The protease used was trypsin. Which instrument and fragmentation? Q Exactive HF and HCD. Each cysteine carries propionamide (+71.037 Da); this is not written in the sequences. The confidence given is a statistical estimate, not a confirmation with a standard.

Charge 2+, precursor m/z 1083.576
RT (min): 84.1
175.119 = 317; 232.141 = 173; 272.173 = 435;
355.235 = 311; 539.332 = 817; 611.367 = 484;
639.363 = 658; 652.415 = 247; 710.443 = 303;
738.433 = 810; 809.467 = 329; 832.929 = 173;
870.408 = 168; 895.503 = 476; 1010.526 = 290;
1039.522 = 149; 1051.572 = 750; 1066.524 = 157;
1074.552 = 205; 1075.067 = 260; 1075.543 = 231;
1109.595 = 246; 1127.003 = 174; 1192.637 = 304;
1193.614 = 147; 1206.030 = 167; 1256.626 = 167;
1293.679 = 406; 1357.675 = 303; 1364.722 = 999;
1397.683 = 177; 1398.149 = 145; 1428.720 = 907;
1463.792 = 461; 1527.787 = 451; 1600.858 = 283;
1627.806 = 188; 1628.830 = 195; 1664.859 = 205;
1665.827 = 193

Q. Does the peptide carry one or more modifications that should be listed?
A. Yes, it is modified: oxidation on M9.

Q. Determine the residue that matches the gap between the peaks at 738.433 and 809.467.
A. Gap 71.034: alanine (A), residue mass 71.037.

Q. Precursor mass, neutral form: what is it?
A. Neutral mass: 2165.137 Da; formula: (m/z − 1.00728) × 2.

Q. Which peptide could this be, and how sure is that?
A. LLQFHVATM[Oxidation]VDNELPGLPR
Estimated confidence: secure, 99%

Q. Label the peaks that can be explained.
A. 175.119 = y1, 272.173 = y2, 539.332 = y5, 652.415 = y6, 895.503 = y8, 1010.526 = y9, 1109.595 = y10, 1256.626 = y11, 1357.675 = y12, 1428.720 = y13, 1527.787 = y14, 1664.859 = y15, 832.929 = y15++, 355.235 = b3, 639.363 = b5, 738.433 = b6, 809.467 = b7, 1627.806 = b14, 1192.637 = y11-CH4SO, 1293.679 = y12-CH4SO, 1364.722 = y13-CH4SO, 1463.792 = y14-CH4SO, 1600.858 = y15-CH4SO, 611.367 = a5, 1051.572 = prec-CH4SO++, 1075.067 = prec-NH3++

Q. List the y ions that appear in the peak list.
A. y1, y2, y5, y6, y8, y9, y10, y11, y12, y13, y14 and y15.

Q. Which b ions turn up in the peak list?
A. b3, b5, b6, b7 and b14.